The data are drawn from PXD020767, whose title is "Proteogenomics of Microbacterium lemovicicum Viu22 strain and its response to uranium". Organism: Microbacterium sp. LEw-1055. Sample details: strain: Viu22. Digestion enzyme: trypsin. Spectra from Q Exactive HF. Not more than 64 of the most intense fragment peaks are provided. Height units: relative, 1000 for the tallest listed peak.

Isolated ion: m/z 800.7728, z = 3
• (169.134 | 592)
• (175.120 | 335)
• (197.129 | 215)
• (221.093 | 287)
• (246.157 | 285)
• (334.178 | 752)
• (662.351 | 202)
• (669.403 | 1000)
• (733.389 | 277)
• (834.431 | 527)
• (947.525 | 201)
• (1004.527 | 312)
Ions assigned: y1 +R (175.120) | y2 +A (246.157) | y6 (662.351) | y7 +A (733.389) | y8 +T (834.431) | y9 +L (947.525)
Best match: VSEPTTVVQALVATGLTASLSEAR
Conf.: 0.90
Molecular formula: C103H178N28O37
Theoretical neutral mass: 2399.2908 Da
Mass error: +2.4 ppm
Explained intensity: 37%
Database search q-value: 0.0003
Observed mass: 2399.297 Da
Residues whose order the peaks leave open: V1-G15, S19-E22